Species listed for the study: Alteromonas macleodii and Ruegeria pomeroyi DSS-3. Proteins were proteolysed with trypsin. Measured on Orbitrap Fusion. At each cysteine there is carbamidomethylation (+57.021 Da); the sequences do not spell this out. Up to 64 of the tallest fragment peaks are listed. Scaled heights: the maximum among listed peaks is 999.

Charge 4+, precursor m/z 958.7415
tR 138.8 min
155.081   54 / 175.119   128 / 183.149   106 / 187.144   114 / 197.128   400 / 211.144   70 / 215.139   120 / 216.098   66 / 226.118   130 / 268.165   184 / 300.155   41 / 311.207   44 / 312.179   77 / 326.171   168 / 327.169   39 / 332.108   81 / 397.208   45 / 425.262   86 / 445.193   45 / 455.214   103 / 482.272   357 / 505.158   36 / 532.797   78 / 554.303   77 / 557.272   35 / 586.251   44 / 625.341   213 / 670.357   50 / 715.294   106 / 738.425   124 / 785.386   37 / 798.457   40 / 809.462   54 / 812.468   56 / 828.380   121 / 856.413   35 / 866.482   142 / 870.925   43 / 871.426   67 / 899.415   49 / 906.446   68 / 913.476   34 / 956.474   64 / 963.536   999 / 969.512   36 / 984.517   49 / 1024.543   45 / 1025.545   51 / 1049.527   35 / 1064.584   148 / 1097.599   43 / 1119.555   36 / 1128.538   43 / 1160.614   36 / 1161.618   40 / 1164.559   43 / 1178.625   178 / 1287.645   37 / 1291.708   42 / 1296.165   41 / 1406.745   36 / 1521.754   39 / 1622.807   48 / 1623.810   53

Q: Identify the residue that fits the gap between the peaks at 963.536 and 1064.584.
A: Delta = 101.048; match: threonine (T) (residue mass 101.048).

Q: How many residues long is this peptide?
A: Its length is 35 residues.

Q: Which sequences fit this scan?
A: LTAPLDEMEIKPSPQFIDALTDDLNTPGAIAELHR
Confidence: 99%

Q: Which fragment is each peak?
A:
* 963.536 = y9
* 197.128 = b2-H2O
* 482.272 = y9++
* 625.341 = y5
* 268.165 = b3-H2O
* 1178.625 = y11
* 326.171 = int. PLD
* 1064.584 = y10
* 866.482 = y8
* 226.118 = int. PQ
* 175.119 = y1
* 738.425 = y6
* 215.139 = b2
* 187.144 = a2
* 715.294 = int. PLDEME
* 183.149 = int. PL-CO
* 455.214 = int. PLDE
* 425.262 = y3
* 332.108 = int. TDD
* 532.797 = y10++
* 554.303 = y4
* 312.179 = y2
* 211.144 = int. PL
* 871.426 = b8
* 216.098 = int. NT
* 155.081 = int. PG
* 809.462 = y7
* 1623.810 = y15 M+1
* 670.357 = int. PSPQFI
* 1622.807 = y15
* 397.208 = int. APLD
* 445.193 = int. LTDD
* 586.251 = int. PLDEM
* 1291.708 = y12
* 1296.165 = y24++
* 300.155 = int. IDA
* 1161.618 = y11-H2O M+1
* 1521.754 = y14
* 1287.645 = y24-NH3++
* 1160.614 = y11-H2O
* 505.158 = int. DEME
* 1406.745 = y13
* 557.272 = int. PSPQF